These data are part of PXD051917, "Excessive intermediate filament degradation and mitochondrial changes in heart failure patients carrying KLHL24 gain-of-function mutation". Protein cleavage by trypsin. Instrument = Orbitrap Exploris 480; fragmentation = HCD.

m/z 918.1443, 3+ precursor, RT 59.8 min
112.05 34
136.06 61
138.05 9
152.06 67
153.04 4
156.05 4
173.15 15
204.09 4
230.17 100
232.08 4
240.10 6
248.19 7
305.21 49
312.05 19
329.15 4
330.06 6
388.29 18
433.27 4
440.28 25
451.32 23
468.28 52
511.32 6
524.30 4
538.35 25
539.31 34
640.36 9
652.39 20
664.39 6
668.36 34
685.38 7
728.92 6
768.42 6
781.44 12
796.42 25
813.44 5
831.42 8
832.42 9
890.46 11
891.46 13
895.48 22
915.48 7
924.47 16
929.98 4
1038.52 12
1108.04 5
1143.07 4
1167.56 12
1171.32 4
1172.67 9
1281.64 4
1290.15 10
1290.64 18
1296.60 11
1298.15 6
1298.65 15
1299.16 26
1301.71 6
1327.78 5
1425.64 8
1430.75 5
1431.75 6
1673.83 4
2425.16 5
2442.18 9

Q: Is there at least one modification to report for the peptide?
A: Yes. Modification(s): a TMTpro tag on the N-terminus, a TMTpro tag on K10 and a TMTpro tag on K15.

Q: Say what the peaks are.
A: y1 = 451.32, y2 = 538.35, y3 = 652.39, y4 = 781.44, y5 = 895.48, y6 = 1327.78, y6^2+ = 664.39, y7^2+ = 728.92, y14^2+ = 1143.07, b1 = 468.28, b2 = 539.31, b3 = 668.36, b4 = 796.42, b5 = 924.47, b6 = 1038.52, b7 = 1167.56, b8 = 1296.60, b9 = 1425.64, b13^2+ = 1108.04, a1 = 440.28, a2 = 511.32, a3 = 640.36, a4 = 768.42, int. AEQ = 329.15, whole tag = 305.21

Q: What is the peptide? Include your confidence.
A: [+304.2071]-YAEQQNEEEK[+304.2071]NENSK[+304.2071]
Confidence in the match: 0.99

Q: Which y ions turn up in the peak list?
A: y1, y2, y3, y4, y5, y6, y7 and y14.

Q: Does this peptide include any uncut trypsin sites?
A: 1 found, after K10.

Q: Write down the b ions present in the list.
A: b1, b2, b3, b4, b5, b6, b7, b8, b9 and b13.